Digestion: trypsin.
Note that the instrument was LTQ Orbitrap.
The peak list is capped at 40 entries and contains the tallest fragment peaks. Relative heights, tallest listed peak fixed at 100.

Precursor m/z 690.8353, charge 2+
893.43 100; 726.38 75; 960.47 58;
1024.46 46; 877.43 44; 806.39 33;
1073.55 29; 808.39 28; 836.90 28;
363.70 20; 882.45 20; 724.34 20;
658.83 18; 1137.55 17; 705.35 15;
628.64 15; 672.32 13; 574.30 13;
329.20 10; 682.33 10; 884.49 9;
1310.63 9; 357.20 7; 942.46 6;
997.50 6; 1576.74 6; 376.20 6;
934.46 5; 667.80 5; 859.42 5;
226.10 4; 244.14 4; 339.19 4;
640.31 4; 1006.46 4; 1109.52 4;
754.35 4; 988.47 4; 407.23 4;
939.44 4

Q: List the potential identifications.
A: DKIM[Oxidation]ATTIDNSR
Chance of being right: 0.99

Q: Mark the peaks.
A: y2-18 at 244.14, b3-18 at 339.19, y3 at 376.20, p-17^2 at 682.33, y6 at 705.35, y7 at 806.39, y8-18 at 859.42, y8 at 877.43, y9-64 at 960.47, b9-17 at 988.47, y9-18 at 1006.46, y9 at 1024.46, y10-64 at 1073.55, y10 at 1137.55